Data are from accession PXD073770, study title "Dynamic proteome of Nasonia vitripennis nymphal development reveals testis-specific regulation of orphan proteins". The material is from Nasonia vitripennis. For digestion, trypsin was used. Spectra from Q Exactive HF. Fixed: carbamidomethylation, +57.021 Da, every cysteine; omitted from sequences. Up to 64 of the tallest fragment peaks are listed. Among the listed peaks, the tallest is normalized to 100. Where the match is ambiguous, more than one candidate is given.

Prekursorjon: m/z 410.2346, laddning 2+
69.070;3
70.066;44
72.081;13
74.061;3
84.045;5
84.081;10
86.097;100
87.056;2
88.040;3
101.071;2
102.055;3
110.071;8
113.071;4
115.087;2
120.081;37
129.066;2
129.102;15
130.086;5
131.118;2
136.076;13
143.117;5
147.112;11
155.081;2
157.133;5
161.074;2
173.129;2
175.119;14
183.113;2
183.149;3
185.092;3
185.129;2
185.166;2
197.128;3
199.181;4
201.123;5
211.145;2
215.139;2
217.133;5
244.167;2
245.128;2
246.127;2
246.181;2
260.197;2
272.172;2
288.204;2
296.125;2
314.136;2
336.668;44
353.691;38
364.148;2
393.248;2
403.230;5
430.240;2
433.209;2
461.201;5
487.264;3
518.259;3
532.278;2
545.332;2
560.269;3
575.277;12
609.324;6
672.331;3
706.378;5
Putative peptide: IPSEFVK (prob. 0.98)
Molecular formula: C39H62N8O11 | Precursor mass error: +1.0 ppm | Share of listed intensity explained: 63% | Protein match: Uncharacterized protein (100119722, A0A7M7G8H0) | Position in protein: 516-522 | Neutral mass: 818.455 Da | Residues whose order the peaks leave open: S3-E4
Ions assigned:
147.112: y1
246.181: y2
393.248: y3
609.324: y5
706.378: y6
353.691: y6^2
211.145: b2
129.102: y1-18
130.086: y1-17
183.149: a2
185.092: PS internal
296.125: PSE-18 internal
314.136: PSE internal
364.148: SEF internal
461.201: PSEF internal
560.269: PSEFV internal
70.066: immonium P
72.081: immonium V
84.045: immonium E-18
84.081: immonium K-17
86.097: immonium L/I
102.055: immonium E
120.081: immonium F
Likely interfering peptide: FPGDLDR, 2+, precursor 410.20. Ions: y1 175.119, b2 245.128, y3 403.230, y4 518.259, y5 575.277, y6 672.331